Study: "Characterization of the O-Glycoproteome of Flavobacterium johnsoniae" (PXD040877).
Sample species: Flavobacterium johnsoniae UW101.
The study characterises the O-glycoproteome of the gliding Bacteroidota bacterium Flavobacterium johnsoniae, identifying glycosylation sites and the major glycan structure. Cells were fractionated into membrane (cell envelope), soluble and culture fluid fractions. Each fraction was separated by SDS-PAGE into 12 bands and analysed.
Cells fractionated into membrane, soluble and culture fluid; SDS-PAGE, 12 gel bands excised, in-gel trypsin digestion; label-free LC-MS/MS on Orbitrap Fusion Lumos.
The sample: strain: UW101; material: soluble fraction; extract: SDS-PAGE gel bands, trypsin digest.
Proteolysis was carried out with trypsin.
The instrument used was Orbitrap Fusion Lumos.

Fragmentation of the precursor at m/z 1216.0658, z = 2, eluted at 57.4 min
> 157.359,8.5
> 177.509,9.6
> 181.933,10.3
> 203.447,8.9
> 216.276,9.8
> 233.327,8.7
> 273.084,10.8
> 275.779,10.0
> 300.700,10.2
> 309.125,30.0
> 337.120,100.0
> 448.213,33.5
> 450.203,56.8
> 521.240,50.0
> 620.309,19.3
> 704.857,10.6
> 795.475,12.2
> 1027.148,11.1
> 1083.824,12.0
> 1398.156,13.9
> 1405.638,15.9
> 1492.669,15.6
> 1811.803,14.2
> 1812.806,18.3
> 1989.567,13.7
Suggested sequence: [Acetyl]-M[Oxidation]FLAVFATSLQEETLEDGSER
Confidence: low, 40%
Runners-up: -
Neutral mass: 2430.117 Da
Ions assigned:
* 448.213 = y4
* 1405.638 = y12
* 1492.669 = y13 +S
* 337.120 = b2 +[Acetyl]-M[Oxidation]F
* 450.203 = b3 +L
* 521.240 = b4 +A
* 620.309 = b5 +V
* 309.125 = a2